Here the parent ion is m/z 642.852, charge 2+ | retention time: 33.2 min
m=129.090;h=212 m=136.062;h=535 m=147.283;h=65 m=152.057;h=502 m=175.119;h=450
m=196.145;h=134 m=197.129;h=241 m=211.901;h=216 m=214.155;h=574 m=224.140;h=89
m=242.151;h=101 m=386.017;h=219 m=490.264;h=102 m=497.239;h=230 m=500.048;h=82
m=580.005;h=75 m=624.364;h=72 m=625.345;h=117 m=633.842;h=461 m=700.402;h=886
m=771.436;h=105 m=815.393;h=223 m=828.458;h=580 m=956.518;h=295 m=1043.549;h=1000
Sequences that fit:
1. QISQGAPITVDR	0.99
Mods: none; Chemical formula: C54H93N17O19; Monoisotopic mass: 1283.6834 Da; Backbone bonds with an ion: 7 of 11; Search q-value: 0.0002; From protein: DNA-directed RNA polymerase subunit omega (rpoZ, Q57E91); Position in protein: 29-40; Taxon: Brucella abortus; Stretches of unproven order: Q1-I2, P7-I8, T9-D11
Explained peaks: 175.12 is y(1), 490.26 is y(4), 700.40 is y(6), 771.44 is y(7), 828.46 is y(8), 956.52 is y(9), 1043.55 is y(10), 242.15 is b(2), 224.14 is b(2)-H2O, 497.24 is b(5)-NH3, 214.16 is a(2), 633.84 is prec-H2O 2+

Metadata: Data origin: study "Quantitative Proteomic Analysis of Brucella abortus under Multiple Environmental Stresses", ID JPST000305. The sample under study is from Brucella abortus. The proteins had been digested by trypsin. Note that the instrument was Q Exactive.